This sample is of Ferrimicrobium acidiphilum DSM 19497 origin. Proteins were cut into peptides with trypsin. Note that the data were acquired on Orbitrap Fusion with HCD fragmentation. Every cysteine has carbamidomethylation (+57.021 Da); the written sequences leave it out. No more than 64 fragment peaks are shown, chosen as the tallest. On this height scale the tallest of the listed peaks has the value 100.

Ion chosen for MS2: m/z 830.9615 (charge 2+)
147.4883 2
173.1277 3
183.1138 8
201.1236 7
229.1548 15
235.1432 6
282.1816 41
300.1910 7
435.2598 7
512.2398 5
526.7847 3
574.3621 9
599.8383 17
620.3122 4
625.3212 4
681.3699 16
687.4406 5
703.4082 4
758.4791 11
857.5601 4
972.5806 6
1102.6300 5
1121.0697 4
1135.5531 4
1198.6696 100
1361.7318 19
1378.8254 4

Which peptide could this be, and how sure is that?
VTVYPEDVAIAAATLK (0.99)

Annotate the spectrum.
a2 173.13, b2-H2O 183.11, b2 201.12, b3-H2O 282.18, b3 300.19, internal-PEDVA 512.24, y6 574.36, y12²⁺ 599.84, internal-PEDVAI 625.32, y13²⁺ 681.37, y7 687.44, y8 758.48, y10 972.58, y12 1198.67, y13 1361.73

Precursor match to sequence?
We calculate m/z 830.9614, so the error is +0.1 ppm.